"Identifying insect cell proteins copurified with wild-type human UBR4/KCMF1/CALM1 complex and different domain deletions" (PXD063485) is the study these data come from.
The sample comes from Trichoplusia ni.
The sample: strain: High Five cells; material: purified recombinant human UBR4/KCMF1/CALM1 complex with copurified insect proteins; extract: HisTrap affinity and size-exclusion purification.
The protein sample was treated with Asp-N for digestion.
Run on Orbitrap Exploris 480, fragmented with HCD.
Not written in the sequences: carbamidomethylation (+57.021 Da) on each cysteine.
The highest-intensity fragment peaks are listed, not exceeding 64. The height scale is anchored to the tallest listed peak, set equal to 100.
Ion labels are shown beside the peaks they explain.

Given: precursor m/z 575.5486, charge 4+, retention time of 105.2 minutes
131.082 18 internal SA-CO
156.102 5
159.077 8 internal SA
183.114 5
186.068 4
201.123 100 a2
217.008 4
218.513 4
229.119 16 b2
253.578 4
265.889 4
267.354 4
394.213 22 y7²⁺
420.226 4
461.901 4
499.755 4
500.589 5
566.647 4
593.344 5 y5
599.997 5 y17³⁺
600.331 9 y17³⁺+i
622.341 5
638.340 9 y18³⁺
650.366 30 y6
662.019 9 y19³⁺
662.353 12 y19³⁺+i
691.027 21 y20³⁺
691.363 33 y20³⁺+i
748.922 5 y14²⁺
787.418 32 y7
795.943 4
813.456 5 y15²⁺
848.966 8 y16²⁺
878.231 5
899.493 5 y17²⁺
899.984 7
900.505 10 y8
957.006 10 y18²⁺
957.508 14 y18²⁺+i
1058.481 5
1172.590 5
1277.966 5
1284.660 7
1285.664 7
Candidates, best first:
- DLSADTAEARAANILHGLGFTR (confidence 0.99)
Mods: none | Formula: C98H159N31O33 | Monoisotopic mass: 2298.1717 Da | Matched intensity: 78% | Cleavages seen: 11 of 21 | Order not shown by the fragments: D1-L2, A9-I14, L18-R22